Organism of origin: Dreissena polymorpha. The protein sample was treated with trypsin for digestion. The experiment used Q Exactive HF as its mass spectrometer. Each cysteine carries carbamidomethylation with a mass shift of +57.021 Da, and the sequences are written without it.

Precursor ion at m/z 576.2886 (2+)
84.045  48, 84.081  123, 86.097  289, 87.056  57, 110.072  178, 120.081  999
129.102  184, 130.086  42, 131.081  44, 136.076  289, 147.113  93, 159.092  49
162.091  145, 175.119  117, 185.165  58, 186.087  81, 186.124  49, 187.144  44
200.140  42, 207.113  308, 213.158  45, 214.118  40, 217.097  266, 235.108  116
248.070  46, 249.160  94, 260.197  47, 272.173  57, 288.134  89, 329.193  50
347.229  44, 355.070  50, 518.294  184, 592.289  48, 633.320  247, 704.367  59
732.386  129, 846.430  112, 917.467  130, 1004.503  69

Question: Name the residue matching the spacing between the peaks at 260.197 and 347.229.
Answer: Gap 87.032: serine (S), residue mass 87.032.

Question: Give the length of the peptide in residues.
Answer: It contains 11 residues.

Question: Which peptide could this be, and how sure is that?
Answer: FSANVDGNSLK (0.99)

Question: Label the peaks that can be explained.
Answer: 84.081: K-NH3 immonium | 86.097: L/I immonium | 87.056: N immonium | 120.081: F immonium | 129.102: y_1-H2O | 130.086: y_1-NH3 | 147.113: y_1 | 186.087: int(AN) | 186.124: int(NV-CO) | 207.113: a_2 | 214.118: int(NV) | 217.097: b_2-H2O | 235.108: b_2 | 260.197: y_2 | 288.134: b_3-H2O | 347.229: y_3 | 518.294: y_5 | 633.320: y_6 | 732.386: y_7 | 846.430: y_8 | 917.467: y_9 | 1004.503: y_10

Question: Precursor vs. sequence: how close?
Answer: The theoretical m/z is 576.2882, which gives an error of +0.7 ppm.